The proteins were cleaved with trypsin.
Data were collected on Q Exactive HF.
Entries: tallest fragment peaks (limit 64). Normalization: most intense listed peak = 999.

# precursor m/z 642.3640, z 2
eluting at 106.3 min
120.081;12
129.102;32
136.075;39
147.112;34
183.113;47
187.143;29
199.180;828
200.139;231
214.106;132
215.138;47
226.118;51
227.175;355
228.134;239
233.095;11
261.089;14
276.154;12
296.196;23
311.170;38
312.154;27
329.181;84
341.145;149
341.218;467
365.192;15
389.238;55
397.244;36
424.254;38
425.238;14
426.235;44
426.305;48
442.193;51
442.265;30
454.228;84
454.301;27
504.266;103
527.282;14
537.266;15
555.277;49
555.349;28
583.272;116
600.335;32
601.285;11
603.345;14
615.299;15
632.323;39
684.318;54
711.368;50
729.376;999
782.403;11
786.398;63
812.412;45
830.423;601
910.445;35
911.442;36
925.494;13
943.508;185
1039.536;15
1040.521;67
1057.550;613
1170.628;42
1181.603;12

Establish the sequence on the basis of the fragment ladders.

Precursor: m/z 642.3640; charge: 2+; neutral mass: 1282.713 Da.

y series from the C-terminal end, starting value H2O + H+ (19.018):
y1 147.112: +128.094 = K
y2 276.154: +129.042 = E
y3 389.238: +113.084 = L/I
y4 504.266: +115.028 = D
y5 632.323: +128.057 = Q
y6 729.376: +97.053 = P
y7 830.423: +101.047 = T
y8 943.508: +113.085 = L/I
y9 1057.550: +114.042 = N
y10 1170.628: +113.078 = L/I
Spacing between the final y ion and MH+: 113.09 = L/I

b-ion series, N-terminus onward, starting at 1.007 (a proton):
b2 227.175: +226.168 = a gap consistent with L/I + L/I
b3 341.218: +114.043 = N
b4 454.301: +113.083 = L/I
b5 555.349: +101.048 = T

This spectrum was matched to IINITPQDLEK, which has a computed mass of 1282.713 Da. These steps cannot tell L from I.

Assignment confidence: almost certain
Marked peaks: 729.376 = y(6), 199.180 = a(2), 1057.550 = y(9), 830.423 = y(7), 341.218 = b(3), 227.175 = b(2), 228.134 = int IN, 200.139 = int IN-CO, 943.508 = y(8), 341.145 = int PQD, 583.272 = int PQDLE, 504.266 = y(4), 454.228 = int PQDL, 329.181 = int NIT, 1040.521 = y(9)-NH3, 389.238 = y(3), 442.193 = int TPQD, 226.118 = int PQ, 711.368 = y(6)-H2O, 426.305 = a(4), 215.138 = int IT, 812.412 = y(7)-H2O, 426.235 = int NITP, 1170.628 = y(10), 632.323 = y(5), 311.170 = int NIT-H2O, 147.112 = y(1), 129.102 = y(1)-H2O, 442.265 = int INIT, 187.143 = int IT-CO, 555.349 = b(5), 454.301 = b(4), 1039.536 = y(9)-H2O, 365.192 = y(6) 2+, 615.299 = y(5)-NH3, 925.494 = y(8)-H2O, 276.154 = y(2)